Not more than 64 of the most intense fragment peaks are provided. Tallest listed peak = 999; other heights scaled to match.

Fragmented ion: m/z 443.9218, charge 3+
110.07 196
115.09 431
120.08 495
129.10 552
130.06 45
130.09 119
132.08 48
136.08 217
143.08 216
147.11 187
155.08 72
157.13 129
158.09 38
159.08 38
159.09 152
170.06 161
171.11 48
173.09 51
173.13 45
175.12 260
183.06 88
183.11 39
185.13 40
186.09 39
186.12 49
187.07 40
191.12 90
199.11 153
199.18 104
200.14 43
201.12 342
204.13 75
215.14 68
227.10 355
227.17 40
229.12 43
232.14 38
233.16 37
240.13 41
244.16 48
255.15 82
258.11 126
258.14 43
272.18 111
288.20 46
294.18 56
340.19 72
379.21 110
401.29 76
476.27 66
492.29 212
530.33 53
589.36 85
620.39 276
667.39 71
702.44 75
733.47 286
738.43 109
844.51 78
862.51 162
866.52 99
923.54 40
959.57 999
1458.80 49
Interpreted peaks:
115.09,a2+
120.08,Imm-F
143.08,b2+
158.09,y1-NH3+
159.08,internal AD-CO
175.12,y1+
187.07,internal AD
199.11,internal PE-CO
201.12,internal DI-CO
227.10,internal PE
229.12,internal DI
232.14,y2+
258.11,b3+
340.19,internal IPE
379.21,y3+
492.29,y4+
620.39,y5+
733.47,y6+
844.51,y7-H2O+
862.51,y7+
959.57,y8+
Likeliest peptide: AADIPEIKLFGR, very strong
PTMs: none
Molecular formula: C61H100N16O17
Backbone bonds with an ion: 10 of 11
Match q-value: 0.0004
Measured neutral mass: 1328.744 Da
Peptide ends: one end was not made by the enzyme
Order not shown by the fragments: none

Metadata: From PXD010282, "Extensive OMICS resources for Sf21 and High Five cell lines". The study's record names Spodoptera frugiperda and Trichoplusia ni. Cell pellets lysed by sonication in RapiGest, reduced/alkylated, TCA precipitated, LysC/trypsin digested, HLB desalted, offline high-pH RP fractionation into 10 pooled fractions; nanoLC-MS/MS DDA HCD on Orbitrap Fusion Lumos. Conditions of this sample: strain: Sf21; material: cells; extract: tryptic peptides, high pH reversed-phase prefractionated; method: MaxQuant Andromeda peak list, HCD FTMS. Digestion of the proteins employed trypsin. Processing: isotope clusters collapsed and converted to charge 1; other peaks left as measured.